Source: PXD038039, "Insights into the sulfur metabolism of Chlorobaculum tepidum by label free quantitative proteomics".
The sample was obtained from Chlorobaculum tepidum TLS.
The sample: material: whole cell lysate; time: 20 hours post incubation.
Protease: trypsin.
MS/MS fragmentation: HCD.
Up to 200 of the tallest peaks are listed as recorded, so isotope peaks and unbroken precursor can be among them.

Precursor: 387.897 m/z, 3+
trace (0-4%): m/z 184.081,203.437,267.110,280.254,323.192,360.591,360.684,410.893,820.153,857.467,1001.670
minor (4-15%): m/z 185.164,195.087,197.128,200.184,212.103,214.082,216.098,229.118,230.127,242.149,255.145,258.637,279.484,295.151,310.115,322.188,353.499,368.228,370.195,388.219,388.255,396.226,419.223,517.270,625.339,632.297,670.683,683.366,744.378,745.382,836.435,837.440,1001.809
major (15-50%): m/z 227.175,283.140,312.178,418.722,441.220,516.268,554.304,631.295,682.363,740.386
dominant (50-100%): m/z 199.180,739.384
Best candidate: ILVPGGAIEHR, probability 0.99
Theoretical neutral mass: 1160.6666 Da
Bonds covered: 8 of 10
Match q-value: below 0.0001
From protein: Transcription termination/antitermination protein NusG (nusG, Q8KG20)
Protein positions: 119-129
Ions assigned:
VP internal: 197.128
a2: 199.180
a2 iso1: 200.184
PGG internal: 212.103
b2: 227.175
GAI internal: 242.149
EH internal: 267.110
y8+++: 279.484
PGGA internal: 283.140
y2-NH3: 295.151
y2: 312.178
y7++: 370.195
PGGAI internal: 396.226
y8++: 418.722
y8++ iso1: 419.223
y3: 441.220
y4: 554.304
y5: 625.339
y6: 682.363
y6 iso1: 683.366
y7: 739.384
y7 iso1: 740.386
y8: 836.435
y8 iso1: 837.440